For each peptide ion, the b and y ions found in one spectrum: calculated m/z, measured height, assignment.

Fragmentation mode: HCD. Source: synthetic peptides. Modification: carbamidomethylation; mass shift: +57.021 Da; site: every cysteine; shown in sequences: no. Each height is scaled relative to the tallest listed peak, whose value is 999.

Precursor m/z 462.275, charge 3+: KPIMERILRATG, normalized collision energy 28
- Masse 177.087, Int. 2 [y2]
- Masse 226.155, Int. 6 [b2]
- Masse 339.239, Int. 2 [b3]
- Masse 378.215, Int. 1 [b6²⁺]
- Masse 393.751, Int. 14 [y7²⁺]
- Masse 404.225, Int. 3 [y4]
- Masse 458.272, Int. 5 [y8²⁺]
- Masse 470.280, Int. 2 [b4]
- Masse 517.309, Int. 3 [y5]
- Masse 523.792, Int. 37 [y9²⁺]
- Masse 569.350, Int. 3 [b9²⁺]
- Masse 580.334, Int. 89 [y10²⁺]
- Masse 628.861, Int. 999 [y11²⁺]
- Masse 630.393, Int. 5 [y6]

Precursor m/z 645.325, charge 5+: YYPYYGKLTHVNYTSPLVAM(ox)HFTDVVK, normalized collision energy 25
- Masse 147.113, Int. 110 [y1]
- Masse 173.128, Int. 41 [y3²⁺]
- Masse 246.181, Int. 29 [y2]
- Masse 327.134, Int. 284 [b2]
- Masse 345.250, Int. 46 [y3]
- Masse 423.229, Int. 30 [y7²⁺]
- Masse 424.187, Int. 20 [b3]
- Masse 458.248, Int. 113 [y12³⁺]
- Masse 487.259, Int. 27 [y13³⁺]
- Masse 496.747, Int. 22 [y8²⁺]
- Masse 532.266, Int. 66 [y9²⁺]
- Masse 561.324, Int. 19 [y5]
- Masse 575.296, Int. 21 [y15³⁺]
- Masse 581.800, Int. 98 [y10²⁺]
- Masse 613.310, Int. 53 [y16³⁺]
- Masse 638.342, Int. 53 [y11²⁺]
- Masse 646.333, Int. 999 [y17³⁺]
- Masse 686.868, Int. 196 [y12²⁺]
- Masse 692.019, Int. 19 [y18³⁺]
- Masse 693.348, Int. 24 [b11²⁺]
- Masse 708.393, Int. 56 [y6]
- Masse 730.384, Int. 135 [y13²⁺]
- Masse 744.377, Int. 33 [b19³⁺]
- Masse 763.396, Int. 63 [y20³⁺]
- Masse 780.908, Int. 56 [y14²⁺]
- Masse 793.389, Int. 36 [b20³⁺]
- Masse 806.095, Int. 18 [y21³⁺]
- Masse 825.102, Int. 28 [y22³⁺]
- Masse 831.901, Int. 16 [b13²⁺]
- Masse 845.452, Int. 67 [y7]
- Masse 862.440, Int. 65 [y15²⁺]
- Masse 879.456, Int. 147 [y23³⁺]
- Masse 919.461, Int. 90 [y16²⁺]
- Masse 925.941, Int. 34 [b15²⁺]
- Masse 933.811, Int. 32 [y24³⁺]
- Masse 968.995, Int. 22 [y17²⁺]
- Masse 992.487, Int. 23 [y8]
- Masse 1063.524, Int. 51 [y9]
- Masse 1162.593, Int. 16 [y10]

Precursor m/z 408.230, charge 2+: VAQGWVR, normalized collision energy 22
- Masse 171.113, Int. 491 [b2]
- Masse 175.119, Int. 150 [y1]
- Masse 274.187, Int. 73 [y2]
- Masse 299.171, Int. 122 [b3]
- Masse 323.177, Int. 325 [y5²⁺]
- Masse 356.193, Int. 21 [b4]
- Masse 358.696, Int. 136 [y6²⁺]
- Masse 460.267, Int. 88 [y3]
- Masse 517.288, Int. 754 [y4]
- Masse 542.272, Int. 14 [b5]
- Masse 641.341, Int. 8 [b6]
- Masse 645.347, Int. 999 [y5]
- Masse 716.384, Int. 507 [y6]

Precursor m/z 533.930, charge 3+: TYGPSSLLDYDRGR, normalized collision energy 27
- Masse 175.119, Int. 1 [y1]
- Masse 194.624, Int. 2 [y3²⁺]
- Masse 232.140, Int. 1 [y2]
- Masse 265.118, Int. 70 [b2]
- Masse 322.140, Int. 18 [b3]
- Masse 333.670, Int. 11 [y5²⁺]
- Masse 388.242, Int. 17 [y3]
- Masse 391.183, Int. 1 [y6²⁺]
- Masse 447.725, Int. 7 [y7²⁺]
- Masse 504.267, Int. 8 [y8²⁺]
- Masse 547.783, Int. 13 [y9²⁺]
- Masse 591.299, Int. 39 [y10²⁺]
- Masse 639.826, Int. 142 [y11²⁺]
- Masse 666.332, Int. 15 [y5]
- Masse 668.336, Int. 999 [y12²⁺]
- Masse 749.868, Int. 56 [y13²⁺]

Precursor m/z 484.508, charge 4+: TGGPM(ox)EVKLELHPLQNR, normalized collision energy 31
- Masse 159.076, Int. 187 [b2]
- Masse 175.119, Int. 48 [y1]
- Masse 216.098, Int. 32 [b3]
- Masse 289.162, Int. 14 [y2]
- Masse 314.182, Int. 381 [y5²⁺]
- Masse 382.712, Int. 90 [y6²⁺]
- Masse 416.579, Int. 14 [y10³⁺]
- Masse 417.220, Int. 133 [y3]
- Masse 439.254, Int. 82 [y7²⁺]
- Masse 449.602, Int. 46 [y11³⁺]
- Masse 460.186, Int. 15 [b5]
- Masse 492.616, Int. 8 [y12³⁺]
- Masse 503.775, Int. 43 [y8²⁺]
- Masse 530.305, Int. 104 [y4]
- Masse 541.628, Int. 54 [y13³⁺]
- Masse 560.317, Int. 127 [y9²⁺]
- Masse 573.979, Int. 403 [y14³⁺]
- Masse 589.229, Int. 10 [b6]
- Masse 592.986, Int. 365 [y15³⁺]
- Masse 611.993, Int. 583 [y16³⁺]
- Masse 624.365, Int. 167 [y10²⁺]
- Masse 627.357, Int. 999 [y5]
- Masse 673.899, Int. 83 [y11²⁺]
- Masse 738.420, Int. 100 [y12²⁺]
- Masse 764.416, Int. 91 [y6]
- Masse 811.938, Int. 47 [y13²⁺]
- Masse 877.500, Int. 24 [y7]
- Masse 1006.543, Int. 40 [y8]

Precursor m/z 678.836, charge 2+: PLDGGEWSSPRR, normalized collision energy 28
- Masse 175.119, Int. 97 [y1]
- Masse 211.144, Int. 33 [b2]
- Masse 326.171, Int. 36 [b3]
- Masse 394.712, Int. 12 [y6²⁺]
- Masse 515.305, Int. 19 [y4]
- Masse 516.255, Int. 999 [y9²⁺]
- Masse 569.257, Int. 38 [b6]
- Masse 573.768, Int. 233 [y10²⁺]
- Masse 630.310, Int. 32 [y11²⁺]
- Masse 788.416, Int. 43 [y6]
- Masse 842.368, Int. 12 [b8]
- Masse 917.459, Int. 12 [y7]
- Masse 1031.502, Int. 24 [y9]
- Masse 1146.529, Int. 15 [y10]
- Masse 1182.554, Int. 59 [b11]

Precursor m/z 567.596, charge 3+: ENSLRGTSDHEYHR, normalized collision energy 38
- Masse 156.593, Int. 5 [y2²⁺]
- Masse 175.119, Int. 779 [y1]
- Masse 244.093, Int. 52 [b2]
- Masse 312.178, Int. 221 [y2]
- Masse 331.125, Int. 29 [b3]
- Masse 371.175, Int. 507 [y5²⁺]
- Masse 428.688, Int. 53 [y6²⁺]
- Masse 472.204, Int. 52 [y7²⁺]
- Masse 475.241, Int. 917 [y3]
- Masse 522.728, Int. 13 [y8²⁺]
- Masse 549.252, Int. 159 [b10²⁺]
- Masse 551.239, Int. 75 [y9²⁺]
- Masse 600.310, Int. 55 [b5]
- Masse 604.284, Int. 999 [y4]
- Masse 613.773, Int. 140 [b11²⁺]
- Masse 629.290, Int. 41 [y10²⁺]
- Masse 657.331, Int. 9 [b6]
- Masse 685.832, Int. 58 [y11²⁺]
- Masse 695.305, Int. 40 [b12²⁺]
- Masse 729.348, Int. 264 [y12²⁺]
- Masse 741.343, Int. 334 [y5]
- Masse 758.379, Int. 24 [b7]
- Masse 763.835, Int. 39 [b13²⁺]
- Masse 786.369, Int. 222 [y13²⁺]
- Masse 845.411, Int. 51 [b8]
- Masse 856.370, Int. 47 [y6]
- Masse 960.438, Int. 840 [b9]
- Masse 1044.449, Int. 10 [y8]
- Masse 1097.497, Int. 28 [b10]
- Masse 1101.471, Int. 39 [y9]
- Masse 1226.540, Int. 12 [b11]
- Masse 1389.603, Int. 9 [b12]

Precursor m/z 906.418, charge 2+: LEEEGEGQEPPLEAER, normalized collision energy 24
- Masse 175.119, Int. 40 [y1]
- Masse 243.134, Int. 104 [b2]
- Masse 304.162, Int. 42 [y2]
- Masse 372.177, Int. 66 [b3]
- Masse 375.199, Int. 122 [y3]
- Masse 501.219, Int. 81 [b4]
- Masse 504.241, Int. 83 [y4]
- Masse 558.241, Int. 35 [b5]
- Masse 617.325, Int. 12 [y5]
- Masse 656.312, Int. 14 [y12²⁺]
- Masse 687.283, Int. 83 [b6]
- Masse 714.378, Int. 73 [y6]
- Masse 720.834, Int. 33 [y13²⁺]
- Masse 744.305, Int. 31 [b7]
- Masse 785.355, Int. 81 [y14²⁺]
- Masse 811.431, Int. 999 [y7]
- Masse 849.876, Int. 9 [y15²⁺]
- Masse 872.363, Int. 99 [b8]
- Masse 940.473, Int. 242 [y8]
- Masse 1001.406, Int. 296 [b9]
- Masse 1068.532, Int. 62 [y9]
- Masse 1098.459, Int. 16 [b10]
- Masse 1125.553, Int. 237 [y10]
- Masse 1195.511, Int. 6 [b11]
- Masse 1254.596, Int. 45 [y11]
- Masse 1308.595, Int. 21 [b12]
- Masse 1311.618, Int. 127 [y12]
- Masse 1437.638, Int. 23 [b13]
- Masse 1440.660, Int. 37 [y13]
- Masse 1569.703, Int. 23 [y14]
- Masse 1637.718, Int. 7 [b15]

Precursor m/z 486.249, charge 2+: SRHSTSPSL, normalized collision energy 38
- Masse 110.071, Int. 574 [Imm-H]
- Masse 132.102, Int. 400 [y1]
- Masse 219.134, Int. 402 [y2]
- Masse 244.140, Int. 204 [b2]
- Masse 285.143, Int. 170 [b5²⁺]
- Masse 316.187, Int. 493 [y3]
- Masse 381.199, Int. 268 [b3]
- Masse 468.231, Int. 149 [b4]
- Masse 569.279, Int. 218 [b5]
- Masse 656.311, Int. 999 [b6]

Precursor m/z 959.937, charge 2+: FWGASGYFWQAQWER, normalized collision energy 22
- Masse 175.119, Int. 150 [y1]
- Masse 334.155, Int. 445 [b2]
- Masse 391.176, Int. 191 [b3]
- Masse 462.214, Int. 467 [b4]
- Masse 490.241, Int. 402 [y3]
- Masse 549.246, Int. 145 [b5]
- Masse 606.267, Int. 131 [b6]
- Masse 618.299, Int. 184 [y4]
- Masse 689.337, Int. 547 [y5]
- Masse 769.330, Int. 208 [b7]
- Masse 793.363, Int. 420 [y13²⁺]
- Masse 817.395, Int. 665 [y6]
- Masse 916.399, Int. 155 [b8]
- Masse 1003.474, Int. 829 [y7]
- Masse 1102.478, Int. 151 [b9]
- Masse 1150.543, Int. 999 [y8]
- Masse 1230.537, Int. 190 [b10]
- Masse 1313.606, Int. 185 [y9]
- Masse 1370.628, Int. 530 [y10]
- Masse 1457.660, Int. 893 [y11]
- Masse 1528.697, Int. 346 [y12]
- Masse 1585.718, Int. 922 [y13]

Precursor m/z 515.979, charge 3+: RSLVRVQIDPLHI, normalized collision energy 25
- Masse 132.102, Int. 24 [y1]
- Masse 269.161, Int. 251 [y2]
- Masse 306.701, Int. 10 [b5²⁺]
- Masse 356.235, Int. 12 [b6²⁺]
- Masse 382.245, Int. 8 [y3]
- Masse 420.264, Int. 4 [b7²⁺]
- Masse 479.298, Int. 187 [y4]
- Masse 534.320, Int. 852 [b9²⁺]
- Masse 582.846, Int. 37 [b10²⁺]
- Masse 594.325, Int. 7 [y5]
- Masse 595.356, Int. 6 [y10²⁺]
- Masse 639.388, Int. 999 [b11²⁺]
- Masse 695.414, Int. 10 [y12²⁺]
- Masse 707.409, Int. 4 [y6]
- Masse 707.917, Int. 62 [b12²⁺]

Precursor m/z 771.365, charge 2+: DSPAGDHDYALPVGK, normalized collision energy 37
- Masse 147.113, Int. 139 [y1]
- Masse 203.066, Int. 34 [b2]
- Masse 204.134, Int. 999 [y2]
- Masse 300.119, Int. 27 [b3]
- Masse 303.203, Int. 186 [y3]
- Masse 371.156, Int. 19 [b4]
- Masse 398.149, Int. 14 [b8²⁺]
- Masse 400.255, Int. 869 [y4]
- Masse 428.178, Int. 25 [b5]
- Masse 479.680, Int. 5 [b9²⁺]
- Masse 500.267, Int. 37 [y9²⁺]
- Masse 513.340, Int. 75 [y5]
- Masse 515.199, Int. 30 [b10²⁺]
- Masse 543.205, Int. 10 [b6]
- Masse 571.741, Int. 13 [b11²⁺]
- Masse 584.377, Int. 33 [y6]
- Masse 586.291, Int. 30 [y11²⁺]
- Masse 620.267, Int. 8 [b12²⁺]
- Masse 621.809, Int. 34 [y12²⁺]
- Masse 670.336, Int. 108 [y13²⁺]
- Masse 680.263, Int. 120 [b7]
- Masse 713.852, Int. 18 [y14²⁺]
- Masse 747.440, Int. 60 [y7]
- Masse 795.290, Int. 165 [b8]
- Masse 862.467, Int. 52 [y8]
- Masse 958.354, Int. 192 [b9]
- Masse 999.526, Int. 48 [y9]
- Masse 1029.391, Int. 451 [b10]
- Masse 1142.475, Int. 264 [b11]
- Masse 1171.574, Int. 29 [y11]
- Masse 1239.528, Int. 10 [b12]
- Masse 1242.611, Int. 26 [y12]
- Masse 1338.596, Int. 9 [b13]
- Masse 1339.664, Int. 11 [y13]

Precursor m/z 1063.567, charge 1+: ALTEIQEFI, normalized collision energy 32
- Masse 132.102, Int. 65 [y1]
- Masse 185.128, Int. 249 [b2]
- Masse 279.170, Int. 189 [y2]
- Masse 286.176, Int. 298 [b3]
- Masse 408.213, Int. 36 [y3]
- Masse 415.219, Int. 999 [b4]
- Masse 528.303, Int. 340 [b5]
- Masse 536.271, Int. 104 [y4]
- Masse 649.356, Int. 25 [y5]
- Masse 656.361, Int. 157 [b6]
- Masse 785.404, Int. 262 [b7]
- Masse 932.472, Int. 51 [b8]

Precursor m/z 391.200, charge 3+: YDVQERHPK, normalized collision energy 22
- Masse 147.113, Int. 15 [y1]
- Masse 244.166, Int. 119 [y2]
- Masse 279.098, Int. 92 [b2]
- Masse 397.717, Int. 56 [y6²⁺]
- Masse 447.251, Int. 436 [y7²⁺]
- Masse 464.717, Int. 58 [b7²⁺]
- Masse 504.765, Int. 999 [y8²⁺]
- Masse 537.326, Int. 8 [y4]
- Masse 666.368, Int. 9 [y5]
- Masse 791.368, Int. 7 [b6]